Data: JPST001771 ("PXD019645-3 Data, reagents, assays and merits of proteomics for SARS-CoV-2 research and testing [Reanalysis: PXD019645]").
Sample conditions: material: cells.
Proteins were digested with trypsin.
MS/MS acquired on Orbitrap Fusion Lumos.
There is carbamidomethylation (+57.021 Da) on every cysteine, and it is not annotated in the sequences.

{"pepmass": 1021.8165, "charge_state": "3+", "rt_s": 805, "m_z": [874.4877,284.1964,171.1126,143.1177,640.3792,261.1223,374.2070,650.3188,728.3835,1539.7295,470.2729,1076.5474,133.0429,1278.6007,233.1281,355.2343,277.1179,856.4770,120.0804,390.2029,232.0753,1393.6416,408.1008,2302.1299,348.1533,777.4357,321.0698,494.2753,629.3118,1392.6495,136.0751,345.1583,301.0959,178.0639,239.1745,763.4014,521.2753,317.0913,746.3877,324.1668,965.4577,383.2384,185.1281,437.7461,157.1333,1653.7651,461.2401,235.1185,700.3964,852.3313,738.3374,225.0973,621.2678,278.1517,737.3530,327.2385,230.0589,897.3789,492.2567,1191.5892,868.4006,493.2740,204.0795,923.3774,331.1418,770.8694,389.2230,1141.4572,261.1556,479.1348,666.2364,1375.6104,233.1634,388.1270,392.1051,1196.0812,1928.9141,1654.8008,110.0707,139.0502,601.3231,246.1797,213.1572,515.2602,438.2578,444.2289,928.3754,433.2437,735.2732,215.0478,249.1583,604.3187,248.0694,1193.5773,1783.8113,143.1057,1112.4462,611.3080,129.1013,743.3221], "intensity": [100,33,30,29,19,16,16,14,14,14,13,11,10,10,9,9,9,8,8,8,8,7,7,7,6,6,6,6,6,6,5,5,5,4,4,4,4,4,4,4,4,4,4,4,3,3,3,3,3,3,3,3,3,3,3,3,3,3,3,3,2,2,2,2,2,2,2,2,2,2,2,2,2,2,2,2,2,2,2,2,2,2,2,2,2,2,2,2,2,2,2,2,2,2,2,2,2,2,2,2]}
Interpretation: AVLACCSPYLFEIFNSDSDPHGISHVK
Posterior probability: 99%
PTMs: only the fixed ones
Formula: C136H203N35O42S2
Monoisotopic mass: 3062.4266 Da
Precursor error: +0.3 ppm
Matched intensity: 81%
Bond coverage: 17 of 26
Residues the ladder does not order: A1-V2, C6-S7, P8-L10, F11-I13, S18-D19, G22-I23, V26-K27
Marked peaks: {"110.0707": "Imm-H", "120.0804": "Imm-F", "129.1013": "y1-H2O", "133.0429": "Imm-C(cam)", "136.0751": "Imm-Y", "143.1177": "a2", "157.1333": "LA-CO internal", "171.1126": "b2", "185.1281": "LA internal", "204.0795": "AC-CO internal", "225.0973": "SH internal", "230.0589": "CS-H2O internal", "232.0753": "AC internal", "233.1281": "PY-CO internal", "235.1185": "PH internal", "246.1797": "y2", "248.0694": "CS internal", "261.1223": "PY internal", "277.1179": "FE internal", "284.1964": "b3", "321.0698": "CC internal", "324.1668": "SHV internal", "327.2385": "a4", "345.1583": "LAC internal", "348.1533": "SPY internal", "355.2343": "b4", "374.2070": "PYL internal", "383.2384": "y3", "389.2230": "y7²⁺", "390.2029": "LFE internal", "392.1051": "ACC internal", "408.1008": "CCS internal", "437.7461": "y8²⁺", "444.2289": "VLAC internal", "461.2401": "SPYL internal", "470.2729": "y4", "479.1348": "ACCS internal", "492.2567": "PHGIS internal", "515.2602": "b5", "521.2753": "PYLF internal", "629.3118": "PHGISH internal", "640.3792": "y6", "650.3188": "PYLFE internal", "763.4014": "PYLFEI internal", "777.4357": "y7", "856.4770": "y8-H2O", "874.4877": "y8", "1076.5474": "y10", "1191.5892": "y11", "1278.6007": "y12", "1375.6104": "y13-NH3", "1392.6495": "y13", "1393.6416": "b12-H2O", "1539.7295": "y14", "1653.7651": "b14-H2O", "1928.9141": "y17", "2302.1299": "y20"}